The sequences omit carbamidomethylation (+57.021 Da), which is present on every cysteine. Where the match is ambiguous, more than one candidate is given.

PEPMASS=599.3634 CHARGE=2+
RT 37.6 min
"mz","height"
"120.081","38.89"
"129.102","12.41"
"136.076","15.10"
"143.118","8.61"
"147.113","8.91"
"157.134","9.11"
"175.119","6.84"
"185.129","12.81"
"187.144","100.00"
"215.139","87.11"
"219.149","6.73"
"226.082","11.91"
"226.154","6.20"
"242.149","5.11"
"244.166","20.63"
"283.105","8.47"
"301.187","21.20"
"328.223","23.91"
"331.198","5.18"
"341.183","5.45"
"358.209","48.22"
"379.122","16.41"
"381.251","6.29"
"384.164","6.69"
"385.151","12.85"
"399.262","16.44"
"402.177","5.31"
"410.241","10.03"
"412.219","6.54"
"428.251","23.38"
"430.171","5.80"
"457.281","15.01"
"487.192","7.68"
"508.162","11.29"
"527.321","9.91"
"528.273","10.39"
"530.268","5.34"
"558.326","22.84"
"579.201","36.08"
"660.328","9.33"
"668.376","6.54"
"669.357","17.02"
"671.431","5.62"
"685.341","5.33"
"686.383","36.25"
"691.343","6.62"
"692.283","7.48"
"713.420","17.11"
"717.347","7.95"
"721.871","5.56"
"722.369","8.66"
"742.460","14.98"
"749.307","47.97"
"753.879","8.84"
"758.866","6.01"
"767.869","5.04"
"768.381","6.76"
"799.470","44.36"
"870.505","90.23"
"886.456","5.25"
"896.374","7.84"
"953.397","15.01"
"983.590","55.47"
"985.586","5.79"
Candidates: {"TLIAIQTVGPGK": "secure, 98%"}
Modifications: none; Calculated monoisotopic mass: 1196.7129 Da; Error: -0.5 ppm; Protein's organism: Homo sapiens; Neutral mass: 1196.712 Da; Stretches of unproven order: T1-L2, P10-G11
Marked peaks:
147.113  y1
301.187  y3
358.209  y4
457.281  y5
558.326  y6
686.383  y7
799.470  y8
870.505  y9
983.590  y10
215.139  b2
328.223  b3
399.262  b4
129.102  y1-H2O
341.183  y4-NH3
668.376  y7-H2O
669.357  y7-NH3
381.251  b4-H2O
187.144  a2
157.134  internal IA-CO
185.129  internal IA
242.149  internal IQ

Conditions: The sample comes from Homo sapiens. Peptide fragmentation: HCD.